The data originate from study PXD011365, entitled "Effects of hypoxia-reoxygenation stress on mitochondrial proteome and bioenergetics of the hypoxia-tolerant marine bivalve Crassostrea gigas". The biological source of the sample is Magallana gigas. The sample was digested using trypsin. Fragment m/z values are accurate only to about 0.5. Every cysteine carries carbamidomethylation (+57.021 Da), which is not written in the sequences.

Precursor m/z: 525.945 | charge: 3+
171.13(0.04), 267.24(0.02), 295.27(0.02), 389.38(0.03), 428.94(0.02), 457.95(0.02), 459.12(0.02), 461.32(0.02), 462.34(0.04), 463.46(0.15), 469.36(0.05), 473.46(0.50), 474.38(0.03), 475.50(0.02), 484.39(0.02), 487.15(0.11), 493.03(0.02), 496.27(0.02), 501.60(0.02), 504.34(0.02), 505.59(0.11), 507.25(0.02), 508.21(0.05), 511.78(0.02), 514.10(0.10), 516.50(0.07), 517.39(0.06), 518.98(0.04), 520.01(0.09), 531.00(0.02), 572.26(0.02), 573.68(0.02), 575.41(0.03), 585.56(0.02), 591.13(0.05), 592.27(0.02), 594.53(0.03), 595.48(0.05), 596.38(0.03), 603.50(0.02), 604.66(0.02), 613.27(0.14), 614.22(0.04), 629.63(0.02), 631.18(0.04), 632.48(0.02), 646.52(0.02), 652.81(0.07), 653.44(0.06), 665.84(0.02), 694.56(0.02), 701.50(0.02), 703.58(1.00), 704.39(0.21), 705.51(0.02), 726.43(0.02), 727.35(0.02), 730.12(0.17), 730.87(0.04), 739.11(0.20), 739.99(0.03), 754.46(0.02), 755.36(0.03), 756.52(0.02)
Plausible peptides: {"VATDEDLKLSDTLR": "secure"}
Mods: none | Elemental formula: C66H114N18O26 | Monoisotopic mass: 1574.8152 Da | Matched intensity: 63% | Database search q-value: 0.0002 | Precursor neutral mass: 1574.813 Da
Assigned peaks:
* 389.38 = y3+ +TLR
* 504.34 = y4+ +D
* 473.46 = y8++
* 595.48 = y10++ +ED
* 652.81 = y11++ +D
* 703.58 = y12++ +T
* 739.11 = y13++ +A
* 171.13 = b2+ +VA
* 631.18 = b6+
* 594.53 = b11++
* 463.46 = y12-H2O+++
* 730.12 = y13-H2O++
* 613.27 = b6-H2O+
* 487.15 = y4-NH3+ or y13-H2O+++
* 520.01 = precursor-H2O+++
* 614.22 = b6-H2O+ isotope